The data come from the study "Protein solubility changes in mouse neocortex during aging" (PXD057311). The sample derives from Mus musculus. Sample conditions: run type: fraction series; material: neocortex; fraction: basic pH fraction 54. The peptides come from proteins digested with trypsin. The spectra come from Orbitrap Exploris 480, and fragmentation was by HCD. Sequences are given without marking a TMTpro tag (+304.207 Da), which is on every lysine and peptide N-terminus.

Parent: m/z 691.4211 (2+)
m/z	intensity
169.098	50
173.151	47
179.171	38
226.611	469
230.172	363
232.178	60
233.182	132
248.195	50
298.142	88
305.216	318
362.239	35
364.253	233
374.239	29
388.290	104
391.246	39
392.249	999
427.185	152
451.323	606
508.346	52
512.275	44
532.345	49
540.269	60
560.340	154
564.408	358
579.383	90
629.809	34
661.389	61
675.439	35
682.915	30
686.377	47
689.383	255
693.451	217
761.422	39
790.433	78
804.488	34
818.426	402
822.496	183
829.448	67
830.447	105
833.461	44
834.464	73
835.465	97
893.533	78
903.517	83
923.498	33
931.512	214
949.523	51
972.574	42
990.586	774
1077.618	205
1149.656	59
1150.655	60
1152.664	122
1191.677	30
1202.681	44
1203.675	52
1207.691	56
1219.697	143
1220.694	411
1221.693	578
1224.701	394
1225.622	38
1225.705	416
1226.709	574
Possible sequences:
- SPAEELK | 99%
Error: +12.1 ppm
Cleavages seen: 6 of 6
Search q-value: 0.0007
Order not shown by the fragments: none
Identified fragments: b(1) 392.249, y(6) 990.586, y(1) 451.323, b(5) 818.426, y(2) 564.408, cleaved tag 305.216, b(4) 689.383, a(1) 364.253, y(3) 693.451, b(6) 931.512, y(4) 822.496, b(3) 560.340, int(PAEE) 427.185, int(PAE) 298.142, a(6) 903.517, a(5) 790.433, y(5) 893.533, a(4) 661.389, int(PAEEL) 540.269, int(PA) 169.098, a(3) 532.345, y(6)-H2O 972.574, y(3)-H2O 675.439, y(4)-H2O 804.488